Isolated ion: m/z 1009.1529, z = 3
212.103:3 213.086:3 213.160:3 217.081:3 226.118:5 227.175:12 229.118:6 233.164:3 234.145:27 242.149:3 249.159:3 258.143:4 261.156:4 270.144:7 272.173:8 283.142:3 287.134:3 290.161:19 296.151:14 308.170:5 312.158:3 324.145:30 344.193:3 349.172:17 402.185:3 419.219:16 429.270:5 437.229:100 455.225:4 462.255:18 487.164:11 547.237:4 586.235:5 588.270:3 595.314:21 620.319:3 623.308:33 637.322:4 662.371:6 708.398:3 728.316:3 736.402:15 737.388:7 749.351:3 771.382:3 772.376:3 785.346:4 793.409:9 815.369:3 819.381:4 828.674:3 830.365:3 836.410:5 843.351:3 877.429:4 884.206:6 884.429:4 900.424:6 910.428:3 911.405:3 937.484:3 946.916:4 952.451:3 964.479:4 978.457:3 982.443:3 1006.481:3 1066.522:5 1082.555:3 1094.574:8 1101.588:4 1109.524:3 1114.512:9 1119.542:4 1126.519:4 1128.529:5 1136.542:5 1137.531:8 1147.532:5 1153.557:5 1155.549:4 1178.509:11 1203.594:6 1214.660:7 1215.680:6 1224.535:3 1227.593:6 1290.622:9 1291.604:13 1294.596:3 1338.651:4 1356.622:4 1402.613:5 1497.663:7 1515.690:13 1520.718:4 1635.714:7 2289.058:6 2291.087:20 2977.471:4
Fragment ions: 234.145 y2 +SK; 349.172 y3 +D; 462.255 y4 +I; 662.371 y6 +SI; 793.409 y7 +M; 1066.522 y9 +C(+57.02)I; 1153.557 y10 +S; 1290.622 y11 +H; 1520.718 y13 +ET; 1635.714 y14 +D; 982.443 y17^2 +QTV; 437.229 b3 +LWH; 623.308 b4 +W; 312.158 b4^2; 736.402 b5 +I; 1136.542 y10-NH3; 419.219 b3-H2O; 637.322 b11-H2O^2; 272.173 a2; 595.314 a4; 708.398 a5; 270.144 int PAT; 287.134 int TGQ; 455.225 int PATGQ
Proposed peptides:
- LWHWIPATGQTVDETHSC(+57.02)IMSIIDSK (prob. 99%)
Precursor mass error: -3.5 ppm
Bond coverage: 14 of 25
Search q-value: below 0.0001

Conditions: Organism(s): Schistosoma mansoni. Recorded for this sample: material: male head; time: adult, 45 days after mouse infection; sex: male. Digested with trypsin.